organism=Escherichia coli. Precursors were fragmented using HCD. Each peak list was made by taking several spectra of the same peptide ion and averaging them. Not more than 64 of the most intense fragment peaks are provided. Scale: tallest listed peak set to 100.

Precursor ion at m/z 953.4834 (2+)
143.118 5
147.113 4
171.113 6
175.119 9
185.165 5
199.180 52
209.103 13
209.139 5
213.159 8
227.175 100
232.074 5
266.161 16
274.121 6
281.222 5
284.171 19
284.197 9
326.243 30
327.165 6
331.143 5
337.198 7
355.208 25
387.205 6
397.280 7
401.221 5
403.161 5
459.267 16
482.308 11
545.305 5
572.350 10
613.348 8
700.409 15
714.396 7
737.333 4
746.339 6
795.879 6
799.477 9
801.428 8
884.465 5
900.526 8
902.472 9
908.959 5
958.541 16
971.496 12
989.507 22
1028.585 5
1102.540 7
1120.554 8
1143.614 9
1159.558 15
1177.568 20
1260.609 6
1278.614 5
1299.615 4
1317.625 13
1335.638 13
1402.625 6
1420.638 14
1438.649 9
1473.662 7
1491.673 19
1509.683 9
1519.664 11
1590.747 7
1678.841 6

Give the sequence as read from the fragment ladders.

The precursor ion at m/z 953.4834 carries charge 2+, so its neutral mass is 1904.952 Da.

The y ions, taken from the C-terminus, build up from water plus a proton (19.018):
y1 147.113: +128.095 = K
y2 284.171: +137.058 = H
y3 355.208: +71.037 = A
y4 482.308: +127.100 = L/I(+14.02)
y5 613.348: +131.040 = M
y6 714.396: +101.048 = T
y7 801.428: +87.032 = S
y8 902.472: +101.044 = T
y9 989.507: +87.035 = S
y10 1120.554: +131.047 = M
y11 1177.568: +57.014 = G
y 1509.683: +332.115 = unidentified residues
From: last y ion; to: whole peptide (MH+); difference: 396.28 = unidentified residues

Start at 1.007 (a proton) and follow the b series from the N-terminus:
b2 227.175: +226.168 = tentatively L/I + L/I
b3 326.243: +99.068 = V
b4 397.280: +71.037 = A

These singly charged ions give only part of the sequence: (226.168 Da)VA(332.115 Da)GMSTSTML(+14.02)AHK. L stands for leucine or isoleucine, which have the same mass.

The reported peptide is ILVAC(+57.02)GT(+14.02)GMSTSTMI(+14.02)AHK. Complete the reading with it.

The gap of 226.168 is IL, calculated 226.168.
The gap of 332.115 is C(+57.02)GT(+14.02), calculated 332.115.
Total: 1904.952 Da calculated, 1904.952 Da from the precursor.

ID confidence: 0.99
Peak assignments: 143.118 [VA-CO internal] | 147.113 [y1] | 171.113 [VA internal] | 185.165 [LV-CO internal] | 199.180 [a2] | 209.103 [AH internal] | 213.159 [LV internal] | 227.175 [b2] | 232.074 [AC(+57.02) internal] | 266.161 [y2-H2O] | 284.171 [y2] | 284.197 [LVA internal] | 326.243 [b3] | 331.143 [VAC(+57.02) internal] | 337.198 [y3-H2O] | 355.208 [y3] | 397.280 [b4] | 482.308 [y4] | 613.348 [y5] | 714.396 [y6] | 746.339 [y14-H2O 2+] | 801.428 [y7] | 884.465 [y8-H2O] | 902.472 [y8] | 971.496 [y9-H2O] | 989.507 [y9] | 1102.540 [y10-H2O] | 1120.554 [y10] | 1159.558 [y11-H2O] | 1177.568 [y11] | 1491.673 [y14-H2O] | 1509.683 [y14]